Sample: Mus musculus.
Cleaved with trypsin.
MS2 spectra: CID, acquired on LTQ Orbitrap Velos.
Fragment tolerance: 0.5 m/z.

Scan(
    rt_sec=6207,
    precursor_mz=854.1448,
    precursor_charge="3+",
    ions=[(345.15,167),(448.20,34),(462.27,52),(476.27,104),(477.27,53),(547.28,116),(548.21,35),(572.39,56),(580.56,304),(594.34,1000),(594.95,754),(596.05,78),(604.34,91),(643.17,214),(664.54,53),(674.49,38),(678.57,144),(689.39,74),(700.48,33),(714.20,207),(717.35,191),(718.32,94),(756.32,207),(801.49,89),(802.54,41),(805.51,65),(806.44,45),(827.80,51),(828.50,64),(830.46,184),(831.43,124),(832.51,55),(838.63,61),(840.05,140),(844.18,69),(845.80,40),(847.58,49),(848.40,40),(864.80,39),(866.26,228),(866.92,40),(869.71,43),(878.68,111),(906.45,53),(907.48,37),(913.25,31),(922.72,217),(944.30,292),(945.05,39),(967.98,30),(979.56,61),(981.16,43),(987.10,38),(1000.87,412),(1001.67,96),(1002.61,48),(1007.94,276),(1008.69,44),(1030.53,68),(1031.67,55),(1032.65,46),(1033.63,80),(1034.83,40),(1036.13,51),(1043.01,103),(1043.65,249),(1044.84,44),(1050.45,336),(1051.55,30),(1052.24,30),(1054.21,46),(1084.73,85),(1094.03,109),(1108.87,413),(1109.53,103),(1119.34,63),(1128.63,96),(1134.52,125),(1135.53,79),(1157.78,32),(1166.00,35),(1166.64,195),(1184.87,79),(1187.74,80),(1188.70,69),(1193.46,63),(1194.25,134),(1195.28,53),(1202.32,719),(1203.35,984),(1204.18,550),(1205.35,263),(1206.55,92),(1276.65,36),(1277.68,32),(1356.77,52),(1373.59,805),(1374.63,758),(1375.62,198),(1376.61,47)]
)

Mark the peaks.
345.15: b1, 448.20: a2, 462.27: y4, 476.27: b2, 547.28: b3, 548.21: b3+i, 594.34: b7(2+), 604.34: b4, 643.17: b8(2+), 674.49: y6, 678.57: b9(2+), 714.20: b10(2+), 717.35: b5, 718.32: b5+i, 805.51: y7, 830.46: b6, 831.43: b6+i, 866.26: y13(2+), 878.68: b12(2+), 906.45: y8, 907.48: y8+i, 922.72: y14(2+), 944.30: b13(2+), 1000.87: b14(2+), 1007.94: y16(2+), 1043.01: y17(2+), 1050.45: b15(2+), 1084.73: b16-H2O(2+), 1094.03: b16(2+), 1108.87: y18(2+), 1134.52: y9, 1135.53: y9+i, 1187.74: b7, 1188.70: b7+i, 1276.65: y11, 1277.68: y11+i, 1373.59: y12, 1374.63: y12+i

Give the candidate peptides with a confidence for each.
(tmt)-DMAGLLK(tmt)PAAC(nem)TMLVSSLR
Match confidence: 99%

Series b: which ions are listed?
b1, b2, b3, b4, b5, b6, b7, b8, b9, b10, b12, b13, b14, b15 and b16.

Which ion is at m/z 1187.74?
The identity of the m/z 1187.74 peak is b7: the first 7 residues (DMAGLLK), charge 1+.

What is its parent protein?
Pyruvate carboxylase, mitochondrial (Pc, Q05920), residues 742 to 760 (not unique: other genes encoding it, 1).